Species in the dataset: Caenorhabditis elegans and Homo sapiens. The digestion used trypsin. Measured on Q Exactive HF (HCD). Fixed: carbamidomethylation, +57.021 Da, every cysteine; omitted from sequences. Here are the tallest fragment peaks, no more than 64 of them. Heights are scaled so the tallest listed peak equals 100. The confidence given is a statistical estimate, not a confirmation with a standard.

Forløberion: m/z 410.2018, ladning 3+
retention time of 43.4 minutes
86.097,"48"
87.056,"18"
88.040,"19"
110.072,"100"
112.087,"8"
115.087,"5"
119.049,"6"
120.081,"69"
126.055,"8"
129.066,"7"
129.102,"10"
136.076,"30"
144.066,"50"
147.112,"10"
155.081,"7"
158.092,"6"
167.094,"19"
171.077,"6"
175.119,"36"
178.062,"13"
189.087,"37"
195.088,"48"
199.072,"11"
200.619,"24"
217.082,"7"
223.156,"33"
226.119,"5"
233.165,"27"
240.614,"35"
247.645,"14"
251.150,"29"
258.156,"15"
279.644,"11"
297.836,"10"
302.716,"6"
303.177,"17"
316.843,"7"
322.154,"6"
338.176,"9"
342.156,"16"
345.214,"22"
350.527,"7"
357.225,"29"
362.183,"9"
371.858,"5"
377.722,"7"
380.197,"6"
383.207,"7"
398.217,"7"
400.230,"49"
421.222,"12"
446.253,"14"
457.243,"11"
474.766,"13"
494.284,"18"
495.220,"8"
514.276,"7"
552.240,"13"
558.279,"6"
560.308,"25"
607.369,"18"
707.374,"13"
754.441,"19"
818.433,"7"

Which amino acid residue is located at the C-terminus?
R = arginine.

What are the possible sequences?
DTGHFLHVM(ox)R - 99%

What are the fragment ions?
- 175.119: y1+
- 322.154: y2+
- 421.222: y3+
- 558.279: y4+
- 279.644: y4++
- 818.433: y6+
- 338.176: y8+++
- 371.858: y9+++
- 217.082: b2+
- 158.092: y1-NH3+
- 258.156: y2-CH4SO+
- 357.225: y3-CH4SO+
- 494.284: y4-CH4SO+
- 247.645: y4-CH4SO++
- 607.369: y5-CH4SO+
- 199.072: b2-H2O+
- 88.040: a1+
- 189.087: a2+
- 342.156: internal GHF
- 398.217: internal HFL
- 86.097: L/I immonium
- 110.072: H immonium
- 112.087: R-NH3 immonium
- 120.081: F immonium